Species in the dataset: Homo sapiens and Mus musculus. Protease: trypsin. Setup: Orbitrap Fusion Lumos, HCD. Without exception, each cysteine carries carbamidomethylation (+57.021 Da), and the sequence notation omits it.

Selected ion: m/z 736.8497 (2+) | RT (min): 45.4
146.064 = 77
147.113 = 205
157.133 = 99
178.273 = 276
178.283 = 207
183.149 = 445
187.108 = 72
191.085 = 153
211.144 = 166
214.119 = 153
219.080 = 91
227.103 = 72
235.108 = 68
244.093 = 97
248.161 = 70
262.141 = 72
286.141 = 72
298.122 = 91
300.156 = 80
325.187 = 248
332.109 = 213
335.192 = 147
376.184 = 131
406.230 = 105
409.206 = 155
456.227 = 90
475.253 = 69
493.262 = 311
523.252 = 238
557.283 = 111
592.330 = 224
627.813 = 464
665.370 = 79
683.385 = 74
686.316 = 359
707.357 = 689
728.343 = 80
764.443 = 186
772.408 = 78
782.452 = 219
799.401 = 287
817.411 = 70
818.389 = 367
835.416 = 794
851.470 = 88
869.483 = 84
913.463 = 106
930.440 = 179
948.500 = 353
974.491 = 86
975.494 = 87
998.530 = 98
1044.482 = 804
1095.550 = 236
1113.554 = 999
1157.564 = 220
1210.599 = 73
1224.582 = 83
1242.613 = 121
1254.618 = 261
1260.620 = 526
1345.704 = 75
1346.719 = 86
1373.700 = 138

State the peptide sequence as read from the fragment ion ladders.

The neutral mass of the precursor (m/z 736.8497, 2+) is 1471.685 Da.

y series, read from the C-terminus, beginning at water plus a proton (19.018):
y1 147.113: +128.095 = K
y2 262.141: +115.028 = D
y3 376.184: +114.043 = N
y4 523.252: +147.068 = F
y5 686.316: +163.064 = Y
y6 799.401: +113.085 = L/I
y7 930.440: +131.039 = M
y8 1044.482: +114.042 = N
y9 1157.564: +113.082 = L/I
y10 1254.618: +97.054 = P
Delta (MH+ - last y): 218.07 = a gap that may be A + M(+15.99), or M + S (this step gives no order)

Sequence with mass gaps: <218.07>PLNMLYFNDK. Mass does not tell L from I, so L stands for either.

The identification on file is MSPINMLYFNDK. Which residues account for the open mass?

218.07 = MS (calculated 218.073)
Calculated mass 1471.684 Da; observed 1471.685 Da.

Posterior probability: 99%
Annotated peaks:
147.113,y1
191.085,a2
219.080,b2
262.141,y2
298.122,b3-H2O
325.187,PIN internal
376.184,y3
456.227,PINM internal
523.252,y4
627.813,y10 2+
686.316,y5
728.343,parent-NH3 2+
799.401,y6
930.440,y7
1044.482,y8
1157.564,y9
1254.618,y10